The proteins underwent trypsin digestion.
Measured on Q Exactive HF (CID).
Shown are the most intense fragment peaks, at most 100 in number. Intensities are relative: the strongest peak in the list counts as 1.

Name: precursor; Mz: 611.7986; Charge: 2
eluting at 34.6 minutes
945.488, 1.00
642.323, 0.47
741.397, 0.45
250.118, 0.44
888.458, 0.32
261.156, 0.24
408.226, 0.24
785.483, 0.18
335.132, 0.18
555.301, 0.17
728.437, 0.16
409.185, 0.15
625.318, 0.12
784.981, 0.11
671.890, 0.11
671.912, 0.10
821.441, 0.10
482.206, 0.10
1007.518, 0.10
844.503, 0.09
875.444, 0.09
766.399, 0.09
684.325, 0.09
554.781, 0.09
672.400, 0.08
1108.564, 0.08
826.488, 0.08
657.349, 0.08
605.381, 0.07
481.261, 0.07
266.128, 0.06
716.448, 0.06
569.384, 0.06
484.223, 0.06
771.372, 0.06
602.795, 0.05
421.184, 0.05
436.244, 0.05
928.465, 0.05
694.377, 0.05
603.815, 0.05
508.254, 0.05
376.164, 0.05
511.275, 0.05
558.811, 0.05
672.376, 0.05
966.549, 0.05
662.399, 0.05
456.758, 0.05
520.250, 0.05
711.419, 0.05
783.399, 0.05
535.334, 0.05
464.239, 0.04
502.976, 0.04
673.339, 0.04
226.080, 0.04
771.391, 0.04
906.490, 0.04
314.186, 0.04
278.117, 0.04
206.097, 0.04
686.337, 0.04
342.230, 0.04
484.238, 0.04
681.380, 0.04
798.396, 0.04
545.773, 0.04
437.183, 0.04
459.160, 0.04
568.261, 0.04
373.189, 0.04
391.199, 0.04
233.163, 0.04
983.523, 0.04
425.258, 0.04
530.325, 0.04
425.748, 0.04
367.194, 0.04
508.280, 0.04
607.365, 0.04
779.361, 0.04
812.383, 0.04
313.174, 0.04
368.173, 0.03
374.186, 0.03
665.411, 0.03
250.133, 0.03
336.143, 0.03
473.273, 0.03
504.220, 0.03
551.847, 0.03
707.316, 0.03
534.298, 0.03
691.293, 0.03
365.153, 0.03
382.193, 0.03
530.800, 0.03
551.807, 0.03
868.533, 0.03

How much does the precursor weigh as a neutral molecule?
The neutral mass is 1221.583 Da, from (m/z − 1.00728) × 2.

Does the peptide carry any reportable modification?
Yes, this peptide has carbamidomethylation on the N-terminus.

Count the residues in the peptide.
10 residues.

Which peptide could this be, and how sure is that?
[Carbamidomethyl]-GYGFVSFFNK (prob. 85%)

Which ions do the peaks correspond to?
261.16 (y2), 408.23 (y3), 555.30 (y4), 642.32 (y5), 741.40 (y6), 888.46 (y7), 945.49 (y8), 1108.56 (y9), 554.78 (y9(2+)), 278.12 (b2), 335.13 (b3), 482.21 (b4), 391.20 (y3-NH3), 928.47 (y8-NH3), 464.24 (y8-H2O(2+)), 545.77 (y9-H2O(2+)), 250.12 (a2), 602.80 (prec-H2O(2+))

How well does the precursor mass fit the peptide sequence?
m/z (calc) = 611.7982; error = +0.6 ppm.

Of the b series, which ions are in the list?
b2, b3 and b4.

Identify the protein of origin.
Cytotoxic granule associated RNA binding protein TIA1 (Tia1, P52912), residues 148 to 157.

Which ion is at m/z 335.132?
That's b3 at m/z 335.132, in other words the first 3 residues (GYG), charge 1+.